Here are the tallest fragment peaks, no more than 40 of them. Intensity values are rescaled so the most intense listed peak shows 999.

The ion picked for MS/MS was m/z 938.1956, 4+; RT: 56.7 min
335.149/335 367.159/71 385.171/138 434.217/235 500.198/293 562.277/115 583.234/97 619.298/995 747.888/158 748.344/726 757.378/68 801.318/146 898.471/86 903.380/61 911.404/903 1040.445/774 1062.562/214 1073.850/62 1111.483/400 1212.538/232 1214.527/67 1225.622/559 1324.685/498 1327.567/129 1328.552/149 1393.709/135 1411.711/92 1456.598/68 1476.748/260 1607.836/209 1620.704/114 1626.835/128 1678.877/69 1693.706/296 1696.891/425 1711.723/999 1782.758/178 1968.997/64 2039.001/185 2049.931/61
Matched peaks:
y2 335.149
y3 434.217
y4 562.277
y5 619.298
y6 748.344
y7 911.404
y8 1040.445
y9 1111.483
y10 1212.538
y11 1327.567
y12 1456.598
y15 1711.723
y16 1782.758
b10 1062.562
b11 1225.622
b12 1324.685
b13 1411.711
b16 1696.891
y15-H2O 1693.706
b13-H2O 1393.709
b14-H2O++ 747.888
b15-H2O 1607.836
b16-H2O 1678.877
int PGTE 385.171
int PEADS 500.198
Proposed sequence: AIKHPEADSLYVSTIAVGDAPGTEDTAEYEGQVC(cam)R
Chance of being right: 99%
PTMs: carbamidomethylation on C34
Chemical formula: C160H249N43O59S
Error: +0.2 ppm
Share of listed intensity explained: 85%
Backbone bonds with an ion: 18 of 34
Taxon: Sordaria macrospora

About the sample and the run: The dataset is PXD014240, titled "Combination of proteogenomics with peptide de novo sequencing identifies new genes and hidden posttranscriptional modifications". The material is from Sordaria macrospora. Sample conditions: strain: R19027 (wild type); genotype: wild type; genome: PRJNA391581; material: mycelium; time: 7 days; medium: BMM liquid medium; method: trypsin digestion, pH 8. Protein digestion was performed with trypsin.